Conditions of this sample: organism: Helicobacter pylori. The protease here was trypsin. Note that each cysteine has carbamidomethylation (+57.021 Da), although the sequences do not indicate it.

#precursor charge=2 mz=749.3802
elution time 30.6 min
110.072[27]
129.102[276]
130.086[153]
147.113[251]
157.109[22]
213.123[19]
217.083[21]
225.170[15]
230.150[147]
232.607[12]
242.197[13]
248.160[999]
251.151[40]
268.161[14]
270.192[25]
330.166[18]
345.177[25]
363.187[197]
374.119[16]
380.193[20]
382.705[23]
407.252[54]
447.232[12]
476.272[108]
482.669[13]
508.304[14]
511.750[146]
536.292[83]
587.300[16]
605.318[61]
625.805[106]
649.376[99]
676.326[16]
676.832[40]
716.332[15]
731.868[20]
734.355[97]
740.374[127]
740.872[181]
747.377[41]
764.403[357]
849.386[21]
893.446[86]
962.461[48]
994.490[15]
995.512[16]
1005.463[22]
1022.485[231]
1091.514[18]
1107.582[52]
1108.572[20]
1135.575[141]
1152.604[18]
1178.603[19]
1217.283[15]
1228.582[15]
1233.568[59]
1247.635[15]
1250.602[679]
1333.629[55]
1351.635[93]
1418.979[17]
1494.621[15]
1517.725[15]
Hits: {"RIHEIDEELDTK": "99%"}
Theoretical neutral mass: 1496.7471 Da
Error: -0.8 ppm
Intensity explained: 94%
Bonds covered: 10 of 11
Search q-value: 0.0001
Neutral mass: 1496.746 Da
Residues whose order the peaks leave open: R1-I2
Peak labels: [(248.160, "y2"), (1250.602, "b10"), (764.403, "b6"), (129.102, "y1-H2O"), (147.113, "y1"), (1022.485, "b8"), (363.187, "y3"), (740.872, "precursor-NH3 2+"), (130.086, "y1-NH3"), (230.150, "y2-H2O"), (511.750, "b8 2+"), (1135.575, "b9"), (740.374, "precursor-H2O 2+"), (476.272, "y4"), (625.805, "b10 2+"), (649.376, "b5"), (734.355, "y6"), (1351.635, "b11"), (893.446, "b7"), (536.292, "b4"), (605.318, "y5"), (1233.568, "b10-NH3"), (1333.629, "b11-H2O"), (407.252, "b3"), (1107.582, "a9"), (962.461, "y8"), (747.377, "b6-NH3"), (251.151, "int. IH"), (110.072, "immonium H"), (270.192, "b2"), (345.177, "y3-H2O"), (382.705, "b6 2+"), (1005.463, "b8-NH3"), (849.386, "y7"), (217.083, "int. DT"), (380.193, "int. IHE"), (1091.514, "y9"), (330.166, "int. LDT"), (587.300, "y5-H2O"), (374.119, "int. DEE"), (676.326, "b11 2+"), (994.490, "a8"), (1228.582, "y10"), (242.197, "a2"), (447.232, "b7 2+")]